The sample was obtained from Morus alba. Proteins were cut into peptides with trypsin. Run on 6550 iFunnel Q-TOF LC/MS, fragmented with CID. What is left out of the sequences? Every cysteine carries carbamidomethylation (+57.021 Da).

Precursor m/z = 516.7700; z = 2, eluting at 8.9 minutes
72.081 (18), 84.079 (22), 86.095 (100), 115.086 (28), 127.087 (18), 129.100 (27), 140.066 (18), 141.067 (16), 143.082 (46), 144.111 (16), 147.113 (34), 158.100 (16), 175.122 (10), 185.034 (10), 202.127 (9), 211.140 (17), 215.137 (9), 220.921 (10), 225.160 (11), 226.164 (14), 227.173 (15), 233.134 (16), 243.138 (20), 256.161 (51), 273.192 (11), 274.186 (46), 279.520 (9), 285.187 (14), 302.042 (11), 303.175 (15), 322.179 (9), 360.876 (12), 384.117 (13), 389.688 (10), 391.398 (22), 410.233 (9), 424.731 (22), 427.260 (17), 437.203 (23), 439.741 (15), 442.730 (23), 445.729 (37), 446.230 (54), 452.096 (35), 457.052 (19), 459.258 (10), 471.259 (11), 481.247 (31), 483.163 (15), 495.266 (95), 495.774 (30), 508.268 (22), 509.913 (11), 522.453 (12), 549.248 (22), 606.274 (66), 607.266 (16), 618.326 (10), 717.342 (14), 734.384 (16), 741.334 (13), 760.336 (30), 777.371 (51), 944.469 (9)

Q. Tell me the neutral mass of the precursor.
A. Take the m/z, subtract 1.00728, multiply what remains by 2, and you get 1031.525 Da.

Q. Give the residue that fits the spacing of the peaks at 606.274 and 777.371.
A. Here the gap is 171.097, a match for lysine (K) with carbamylation with its residue mass of 171.101.

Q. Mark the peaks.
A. 86.095: imm. L/I, 606.274: y6, 256.161: b3, 777.371: y7, 143.082: b2, 445.729: y8²⁺, 147.113: y1, 481.247: y9²⁺, 760.336: y7-NH3, 115.086: a2, 129.100: y1-H2O, 549.248: y5, 427.260: b4, 410.233: b4-NH3, 944.469: y9-NH3

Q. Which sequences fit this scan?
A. AAIK[Carbamyl]GESEGK
Probability: 90%
Other possibilities: none found

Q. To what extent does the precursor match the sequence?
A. Compared with the calculated m/z (516.7696), the error amounts to +0.7 ppm.